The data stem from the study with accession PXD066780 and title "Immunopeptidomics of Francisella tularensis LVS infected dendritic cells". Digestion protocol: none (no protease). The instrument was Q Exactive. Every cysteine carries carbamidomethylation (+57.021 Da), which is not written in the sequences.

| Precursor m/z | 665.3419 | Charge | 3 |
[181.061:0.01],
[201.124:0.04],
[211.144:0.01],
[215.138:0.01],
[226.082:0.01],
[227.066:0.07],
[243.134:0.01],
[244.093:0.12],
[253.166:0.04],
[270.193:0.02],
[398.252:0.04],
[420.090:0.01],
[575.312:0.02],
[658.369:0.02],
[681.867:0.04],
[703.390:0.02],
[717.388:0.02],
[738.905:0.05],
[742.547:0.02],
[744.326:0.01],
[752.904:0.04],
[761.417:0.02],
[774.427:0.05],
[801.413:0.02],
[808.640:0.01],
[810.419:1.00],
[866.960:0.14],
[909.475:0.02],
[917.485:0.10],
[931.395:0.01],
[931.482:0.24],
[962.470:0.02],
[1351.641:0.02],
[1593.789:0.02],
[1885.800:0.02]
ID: LRQPYYATRVNAADIEN - secure
Modifications: none
Error: +1.1 ppm
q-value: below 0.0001
Protein match: Tyrosine-protein phosphatase non-receptor type 6 (Ptpn6, P29351)
Measured neutral mass: 1993.004 Da
Residues the ladder does not order: L1-R2, P4-Y5, Y6-R9, V10-N11
Peak annotations:
m/z 810.419: b(14)++
m/z 931.482: b(16)++
m/z 866.960: b(15)++
m/z 244.093: y(2)-H2O+
m/z 752.904: b(13)++
m/z 253.166: b(2)-NH3+
m/z 398.252: b(3)+
m/z 681.867: b(11)++
m/z 801.413: b(14)-H2O++
m/z 575.312: b(9)++
m/z 658.369: b(5)+
m/z 270.193: b(2)+
m/z 717.388: b(12)++
m/z 215.138: int. IE-CO
m/z 243.134: int. IE